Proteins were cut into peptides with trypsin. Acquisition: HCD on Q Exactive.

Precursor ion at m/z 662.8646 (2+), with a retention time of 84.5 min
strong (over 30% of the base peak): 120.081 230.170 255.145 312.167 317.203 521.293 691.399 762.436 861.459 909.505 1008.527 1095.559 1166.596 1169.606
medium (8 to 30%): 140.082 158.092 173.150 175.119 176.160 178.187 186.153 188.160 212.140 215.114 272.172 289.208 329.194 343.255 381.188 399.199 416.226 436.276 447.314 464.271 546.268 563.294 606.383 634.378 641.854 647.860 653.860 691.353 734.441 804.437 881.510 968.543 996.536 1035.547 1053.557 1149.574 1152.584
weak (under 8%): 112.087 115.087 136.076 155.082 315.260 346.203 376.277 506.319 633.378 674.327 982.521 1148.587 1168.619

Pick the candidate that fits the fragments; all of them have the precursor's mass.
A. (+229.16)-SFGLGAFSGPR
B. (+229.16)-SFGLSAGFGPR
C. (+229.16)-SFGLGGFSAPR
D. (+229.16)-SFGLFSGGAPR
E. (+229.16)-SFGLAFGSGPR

A
The matched b and y ions number 18 for A, 13 for B, 13 for C, 12 for D and 15 for E.

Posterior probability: 99%
Peak labels:
112.087  immonium R-NH3
120.081  immonium F
155.082  internal-GP
158.092  y1-NH3
175.119  y1
230.170  intact tag
255.145  y2-NH3
272.172  y2
289.208  a1
312.167  y3-NH3
317.203  b1
329.194  y3
399.199  y4-NH3
416.226  y4
436.276  a2
464.271  b2
521.293  b3
546.268  y5-NH3
563.294  y5
606.383  a4
634.378  b4
653.860  parent-H2O 2+
674.327  y7-NH3
691.353  y7
691.399  b5
734.441  a6
762.436  b6
804.437  y8
861.459  y9
881.510  a7
909.505  b7
968.543  a8
996.536  b8
1008.527  y10
1035.547  b9-H2O
1053.557  b9